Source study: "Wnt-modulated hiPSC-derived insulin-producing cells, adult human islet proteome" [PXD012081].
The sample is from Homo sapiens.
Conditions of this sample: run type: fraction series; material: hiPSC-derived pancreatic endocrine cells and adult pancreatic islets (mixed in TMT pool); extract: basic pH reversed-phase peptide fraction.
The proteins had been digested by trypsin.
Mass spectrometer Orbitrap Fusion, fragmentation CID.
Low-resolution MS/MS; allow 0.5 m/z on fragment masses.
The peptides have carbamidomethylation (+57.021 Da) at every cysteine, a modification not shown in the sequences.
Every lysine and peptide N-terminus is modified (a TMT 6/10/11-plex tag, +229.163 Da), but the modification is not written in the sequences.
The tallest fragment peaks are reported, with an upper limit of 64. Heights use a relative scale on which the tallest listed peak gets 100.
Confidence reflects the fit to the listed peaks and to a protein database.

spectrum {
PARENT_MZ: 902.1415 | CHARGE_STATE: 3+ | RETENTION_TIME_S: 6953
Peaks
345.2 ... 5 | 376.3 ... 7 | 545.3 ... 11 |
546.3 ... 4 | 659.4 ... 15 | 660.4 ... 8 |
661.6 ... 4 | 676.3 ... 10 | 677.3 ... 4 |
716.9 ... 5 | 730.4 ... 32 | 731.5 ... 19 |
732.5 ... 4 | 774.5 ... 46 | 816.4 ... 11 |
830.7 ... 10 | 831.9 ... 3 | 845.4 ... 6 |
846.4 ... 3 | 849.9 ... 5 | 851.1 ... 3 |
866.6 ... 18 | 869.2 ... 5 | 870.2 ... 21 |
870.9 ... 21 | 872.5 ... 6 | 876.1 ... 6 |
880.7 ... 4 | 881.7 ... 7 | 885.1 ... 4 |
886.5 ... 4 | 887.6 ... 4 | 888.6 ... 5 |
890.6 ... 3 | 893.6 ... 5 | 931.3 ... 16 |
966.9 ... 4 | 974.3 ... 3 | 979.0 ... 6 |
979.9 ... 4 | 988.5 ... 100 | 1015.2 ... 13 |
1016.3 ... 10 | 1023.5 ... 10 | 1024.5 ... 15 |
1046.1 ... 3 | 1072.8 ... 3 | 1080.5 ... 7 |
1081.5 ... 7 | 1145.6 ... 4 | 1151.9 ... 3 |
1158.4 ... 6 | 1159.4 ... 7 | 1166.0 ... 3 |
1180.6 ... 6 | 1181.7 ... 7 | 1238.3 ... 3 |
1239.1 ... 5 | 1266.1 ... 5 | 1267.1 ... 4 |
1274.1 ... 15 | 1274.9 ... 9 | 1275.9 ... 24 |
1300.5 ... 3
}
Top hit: DAEMPATEKDLAEDAPWK
Confidence: 0.99
PTMs: only the fixed ones
Chemical formula: C111[13C]12H193N24[15N]3O38S
Intensity explained: 45%
Cleavages seen: 9 of 17
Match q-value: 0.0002
Protein: Filamin-A (FLNA, P21333)
Location: 25-42
Taxon: Homo sapiens
Observed mass: 2703.403 Da
Residues whose order the peaks leave open: A2-E3, P5-A6, E8-L11, A12-D14, P16-W17
Matched peaks:
345.2: b1
376.3: y1
545.3: b3
546.3: b3 iso1
659.4: y3
676.3: b4
677.3: b4 iso1
730.4: y4
731.5: y4 iso1
816.4: a6 or y10²⁺
830.7: b11²⁺
880.7: y11²⁺
931.3: y12²⁺
988.5: b14²⁺
1015.2: y14²⁺
1023.5: b15²⁺
1080.5: y15²⁺
1180.6: y17²⁺